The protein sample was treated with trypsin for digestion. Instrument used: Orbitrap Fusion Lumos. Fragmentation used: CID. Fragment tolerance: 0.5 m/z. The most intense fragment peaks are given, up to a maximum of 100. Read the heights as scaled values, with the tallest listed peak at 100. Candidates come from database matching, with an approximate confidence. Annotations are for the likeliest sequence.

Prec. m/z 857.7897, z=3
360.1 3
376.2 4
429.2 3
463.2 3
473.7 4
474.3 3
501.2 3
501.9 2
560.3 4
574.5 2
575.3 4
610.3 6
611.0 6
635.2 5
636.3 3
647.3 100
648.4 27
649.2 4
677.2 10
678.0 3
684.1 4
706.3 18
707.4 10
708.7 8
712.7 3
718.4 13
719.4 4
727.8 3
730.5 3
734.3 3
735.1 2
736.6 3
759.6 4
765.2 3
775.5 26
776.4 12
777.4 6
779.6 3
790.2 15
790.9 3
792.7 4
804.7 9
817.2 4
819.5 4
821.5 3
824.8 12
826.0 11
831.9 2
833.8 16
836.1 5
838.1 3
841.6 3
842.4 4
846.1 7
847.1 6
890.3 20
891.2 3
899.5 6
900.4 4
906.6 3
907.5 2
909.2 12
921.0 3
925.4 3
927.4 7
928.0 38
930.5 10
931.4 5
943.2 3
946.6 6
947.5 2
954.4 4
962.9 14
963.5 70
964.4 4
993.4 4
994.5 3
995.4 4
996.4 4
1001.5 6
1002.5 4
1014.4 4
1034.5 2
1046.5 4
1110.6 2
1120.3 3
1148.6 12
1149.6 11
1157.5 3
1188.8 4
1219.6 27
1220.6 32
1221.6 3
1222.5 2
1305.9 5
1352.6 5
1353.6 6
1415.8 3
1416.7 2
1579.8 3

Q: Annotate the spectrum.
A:
- y(1), 376.2
- y(2), 463.2
- y(4), 647.3
- y(5), 718.4
- y(6), 775.5
- y(11), 1352.6
- y(11)++, 677.2
- y(14)++, 821.5
- b(8), 930.5
- b(9), 1001.5
- b(10), 1148.6
- b(11), 1219.6
- b(11)++, 610.3
- b(13), 1415.8
- b(14)++, 790.2
- b(15)++, 833.8
- b(17)++, 927.4
- b(18)++, 962.9
- y(4) M+1, 648.4
- y(5) M+1, 719.4
- y(6) M+1, 776.4
- b(8) M+1, 931.4
- b(10) M+1, 1149.6
- b(13) M+1, 1416.7

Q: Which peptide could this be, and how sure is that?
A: {"[+229.1629]-VGSTDAGIAFAPVYSMGAPSSK[+229.1629]": "99%"}

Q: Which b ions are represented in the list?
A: b8, b9, b10, b11, b13, b14, b15, b17 and b18.

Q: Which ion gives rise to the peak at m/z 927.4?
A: The peak at m/z 927.4 belongs to b(17)++, i.e. the first 17 residues (VGSTDAGIAFAPVYSMG), charge 2+.

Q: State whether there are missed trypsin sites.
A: Zero.